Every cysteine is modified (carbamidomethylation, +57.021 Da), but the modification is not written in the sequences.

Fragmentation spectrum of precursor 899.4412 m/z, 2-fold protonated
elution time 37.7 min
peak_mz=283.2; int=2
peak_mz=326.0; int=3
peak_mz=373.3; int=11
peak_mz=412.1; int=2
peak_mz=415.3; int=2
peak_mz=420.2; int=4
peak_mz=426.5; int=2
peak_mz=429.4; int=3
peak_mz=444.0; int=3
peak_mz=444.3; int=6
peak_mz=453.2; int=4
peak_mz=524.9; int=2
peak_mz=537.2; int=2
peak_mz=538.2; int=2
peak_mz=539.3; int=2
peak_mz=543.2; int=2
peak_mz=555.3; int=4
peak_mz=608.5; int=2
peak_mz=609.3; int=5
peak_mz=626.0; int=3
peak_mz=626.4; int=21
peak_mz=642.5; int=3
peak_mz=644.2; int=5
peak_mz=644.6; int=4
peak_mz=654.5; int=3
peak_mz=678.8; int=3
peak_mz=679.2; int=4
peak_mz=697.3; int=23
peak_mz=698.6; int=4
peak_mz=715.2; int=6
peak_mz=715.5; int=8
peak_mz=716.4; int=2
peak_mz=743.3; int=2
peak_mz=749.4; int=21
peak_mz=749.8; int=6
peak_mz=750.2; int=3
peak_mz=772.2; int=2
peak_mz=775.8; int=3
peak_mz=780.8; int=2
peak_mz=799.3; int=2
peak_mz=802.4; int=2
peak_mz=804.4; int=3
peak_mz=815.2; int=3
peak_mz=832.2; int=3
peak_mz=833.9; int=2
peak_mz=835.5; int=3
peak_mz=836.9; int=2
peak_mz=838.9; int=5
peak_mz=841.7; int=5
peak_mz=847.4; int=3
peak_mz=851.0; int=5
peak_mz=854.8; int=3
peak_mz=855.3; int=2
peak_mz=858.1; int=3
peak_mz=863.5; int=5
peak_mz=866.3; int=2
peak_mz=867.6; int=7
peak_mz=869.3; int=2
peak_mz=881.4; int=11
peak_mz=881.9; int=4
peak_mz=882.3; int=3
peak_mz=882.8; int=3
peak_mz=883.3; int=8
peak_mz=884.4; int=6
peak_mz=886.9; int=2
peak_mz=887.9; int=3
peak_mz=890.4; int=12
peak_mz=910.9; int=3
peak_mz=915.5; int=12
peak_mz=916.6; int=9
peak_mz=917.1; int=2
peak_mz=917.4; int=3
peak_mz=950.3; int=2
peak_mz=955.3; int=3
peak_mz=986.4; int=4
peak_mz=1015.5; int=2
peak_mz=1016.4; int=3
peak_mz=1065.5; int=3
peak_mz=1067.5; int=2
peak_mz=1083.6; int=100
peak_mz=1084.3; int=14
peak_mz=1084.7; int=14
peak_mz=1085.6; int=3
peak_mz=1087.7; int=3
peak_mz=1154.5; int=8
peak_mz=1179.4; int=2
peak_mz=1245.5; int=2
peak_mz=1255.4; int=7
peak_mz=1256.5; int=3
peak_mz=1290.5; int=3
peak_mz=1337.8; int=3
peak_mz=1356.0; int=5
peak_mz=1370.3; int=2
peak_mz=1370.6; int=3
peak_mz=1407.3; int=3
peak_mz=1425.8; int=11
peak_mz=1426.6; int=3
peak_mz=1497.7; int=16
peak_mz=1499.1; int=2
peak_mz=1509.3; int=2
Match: AASAP(+15.99)ETAPAPSSTVAPEK (confidence 0.70)
Peak identities: y_3 at 373.3, y_4 at 444.3, y_6-18 or b_7-18 at 626.4, b_8-18 at 697.3, b_8 at 715.5, b_8 iso1 at 716.4, y_15(2+) at 749.4, b_10-17 at 866.3, b_10 at 883.3, b_10 iso1 at 884.4, precursor-18(2+) at 890.4, y_9 at 915.5, y_9 iso1 at 916.6, y_10 at 986.4, y_11-18 at 1065.5, b_12 at 1067.5, y_11 at 1083.6, b_16 at 1425.8, b_16 iso1 at 1426.6, y_15 at 1497.7

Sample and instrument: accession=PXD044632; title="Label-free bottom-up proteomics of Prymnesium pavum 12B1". The biological source of the sample is Prymnesium parvum. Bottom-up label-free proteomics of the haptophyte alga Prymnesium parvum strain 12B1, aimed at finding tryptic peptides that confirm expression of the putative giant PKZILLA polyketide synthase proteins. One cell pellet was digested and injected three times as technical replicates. Sample details: strain: 12B1; material: lyophilized cell pellet; extract: tryptic peptides (urea/SDS lysate). The digest was prepared with trypsin. Fragment spectra were generated by CID and measured on Orbitrap Fusion. Fragments were measured at unit resolution, so match them within 0.5 m/z.